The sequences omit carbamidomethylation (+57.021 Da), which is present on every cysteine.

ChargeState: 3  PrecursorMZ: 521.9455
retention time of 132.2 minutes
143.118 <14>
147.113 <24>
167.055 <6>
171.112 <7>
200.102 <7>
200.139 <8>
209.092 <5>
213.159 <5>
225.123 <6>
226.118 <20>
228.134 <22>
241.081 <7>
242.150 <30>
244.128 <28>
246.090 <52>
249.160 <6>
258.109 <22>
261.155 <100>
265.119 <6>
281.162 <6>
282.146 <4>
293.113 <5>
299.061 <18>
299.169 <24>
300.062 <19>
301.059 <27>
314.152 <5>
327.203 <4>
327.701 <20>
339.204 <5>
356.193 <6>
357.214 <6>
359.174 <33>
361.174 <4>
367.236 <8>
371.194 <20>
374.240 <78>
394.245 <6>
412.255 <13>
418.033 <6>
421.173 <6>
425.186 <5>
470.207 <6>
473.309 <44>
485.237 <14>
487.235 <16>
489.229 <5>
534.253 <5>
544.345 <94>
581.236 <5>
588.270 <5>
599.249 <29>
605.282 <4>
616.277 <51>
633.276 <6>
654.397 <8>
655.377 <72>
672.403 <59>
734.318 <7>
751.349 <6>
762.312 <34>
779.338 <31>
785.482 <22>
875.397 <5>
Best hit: MNLQEYLQAVINK (prob. 99%)
Modifications: none; Molecular formula: C69H114N18O21S; Precursor mass error: +1.3 ppm; Bond coverage: 11 of 12; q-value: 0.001; From protein: Uncharacterized protein (Bd1797, Q6MM47); Observed mass: 1562.815 Da; Residues whose order the peaks leave open: M1-N2
Ions assigned:
ion	m/z
y1	147.113
y2	261.155
y3	374.240
y4	473.309
y5	544.345
y6	672.403
y7	785.482
b2	246.090
b3	359.174
b4	487.235
b5	616.277
b6	779.338
y2-NH3	244.128
y3-NH3	357.214
y6-NH3	655.377
b4-NH3	470.207
b5-NH3	599.249
b6-NH3	762.312
b7-NH3	875.397
a6	751.349
int(AV-CO)	143.118
int(AV)	171.112
int(QA)	200.102
int(NL-CO)	200.139
int(VI)	213.159
int(NL)	228.134
int(LQ)	242.150
int(QE)	258.109
int(EY-CO)	265.119
int(EY)	293.113
int(QAV)	299.169
int(VIN)	327.203
int(NLQ)	356.193
int(LQE)	371.194
int(LQAV)	412.255
int(QEY)	421.173
int(NLQE)	485.237
int(LQEY)	534.253

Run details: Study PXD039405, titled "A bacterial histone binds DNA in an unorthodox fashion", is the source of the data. Experimental condition: organism: Bdellovibrio bacteriovorus; material: cells; extract: whole cell extract; method: Q Exactive, HCD, 120 min gradient. Digestion enzyme: trypsin. These are HCD spectra.